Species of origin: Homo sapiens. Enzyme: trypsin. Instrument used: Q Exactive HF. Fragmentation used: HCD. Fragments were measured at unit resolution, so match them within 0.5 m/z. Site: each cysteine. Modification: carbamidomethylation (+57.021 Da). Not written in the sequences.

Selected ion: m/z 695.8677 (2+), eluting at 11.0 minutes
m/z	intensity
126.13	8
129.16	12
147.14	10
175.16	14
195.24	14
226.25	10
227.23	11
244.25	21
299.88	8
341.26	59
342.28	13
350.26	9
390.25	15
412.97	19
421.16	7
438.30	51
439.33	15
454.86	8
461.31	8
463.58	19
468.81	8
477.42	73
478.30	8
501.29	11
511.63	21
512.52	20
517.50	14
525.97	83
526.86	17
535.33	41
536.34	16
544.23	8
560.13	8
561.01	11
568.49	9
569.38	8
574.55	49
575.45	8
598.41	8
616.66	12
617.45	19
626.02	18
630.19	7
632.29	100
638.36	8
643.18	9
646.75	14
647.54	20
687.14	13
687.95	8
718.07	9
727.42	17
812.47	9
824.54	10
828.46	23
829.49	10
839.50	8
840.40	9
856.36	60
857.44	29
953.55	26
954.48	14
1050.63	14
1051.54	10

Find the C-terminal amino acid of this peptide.
K (lysine).

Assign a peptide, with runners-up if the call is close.
- RESKPEEPPPPK | near certain, 99%

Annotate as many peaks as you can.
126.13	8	?
129.16	12	a1 or y1-H2O
147.14	10	y1
175.16	14	?
195.24	14	?
226.25	10	y2-H2O
227.23	11	?
244.25	21	y2
299.88	8	?
341.26	59	y3
342.28	13	?
350.26	9	?
390.25	15	?
412.97	19	?
421.16	7	y4-NH3
438.30	51	y4
439.33	15	y4 isotope
454.86	8	?
461.31	8	?
463.58	19	?
468.81	8	?
477.42	73	b8^2
478.30	8	?
501.29	11	b4
511.63	21	?
512.52	20	?
517.50	14	?
525.97	83	b9^2
526.86	17	?
535.33	41	y5
536.34	16	y5 isotope
544.23	8	?
560.13	8	?
561.01	11	?
568.49	9	?
569.38	8	?
574.55	49	b10^2
575.45	8	?
598.41	8	b5
616.66	12	?
617.45	19	?
626.02	18	?
630.19	7	?
632.29	100	?
638.36	8	?
643.18	9	?
646.75	14	?
647.54	20	?
687.14	13	parent-H2O^2
687.95	8	?
718.07	9	?
727.42	17	b6
812.47	9	?
824.54	10	?
828.46	23	a7
829.49	10	?
839.50	8	b7-NH3
840.40	9	?
856.36	60	b7
857.44	29	b7 isotope
953.55	26	b8
954.48	14	b8 isotope
1050.63	14	b9
1051.54	10	b9 isotope

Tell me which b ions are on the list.
b4, b5, b6, b7, b8, b9 and b10.